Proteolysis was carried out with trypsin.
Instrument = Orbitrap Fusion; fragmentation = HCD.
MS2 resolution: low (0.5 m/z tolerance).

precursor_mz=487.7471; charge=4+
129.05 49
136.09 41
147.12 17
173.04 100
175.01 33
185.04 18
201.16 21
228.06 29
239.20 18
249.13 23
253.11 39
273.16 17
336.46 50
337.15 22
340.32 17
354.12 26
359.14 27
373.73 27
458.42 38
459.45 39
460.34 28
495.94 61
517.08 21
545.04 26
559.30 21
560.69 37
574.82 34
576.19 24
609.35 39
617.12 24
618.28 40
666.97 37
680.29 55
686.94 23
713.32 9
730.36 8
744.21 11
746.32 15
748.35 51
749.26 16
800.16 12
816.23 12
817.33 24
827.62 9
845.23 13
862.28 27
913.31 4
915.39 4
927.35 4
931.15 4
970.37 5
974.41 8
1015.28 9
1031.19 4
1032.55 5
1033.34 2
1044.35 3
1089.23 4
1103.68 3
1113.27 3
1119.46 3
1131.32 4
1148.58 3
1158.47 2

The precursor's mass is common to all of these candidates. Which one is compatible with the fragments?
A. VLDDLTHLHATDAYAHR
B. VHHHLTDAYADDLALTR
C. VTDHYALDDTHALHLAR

C (VTDHYALDDTHALHLAR). Count the b and y ions that match: 4 for A, 6 for B and 24 for C.

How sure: confident, 99%
Interpreted peaks:
Imm-Y: 136.09
a2: 173.04
y1: 175.01
b2: 201.16
y2-H2O: 228.06
y3: 359.14
b8(2+): 458.42
y8(2+): 459.45
y9(2+): 517.08
y14(3+): 545.04
y10(2+): 574.82
y5: 609.35
y16(3+): 617.12
y12(2+): 666.97
y6: 680.29
y13(2+): 748.35
b7: 800.16
y7: 817.33
b8: 915.39
b10: 1131.32
y10: 1148.58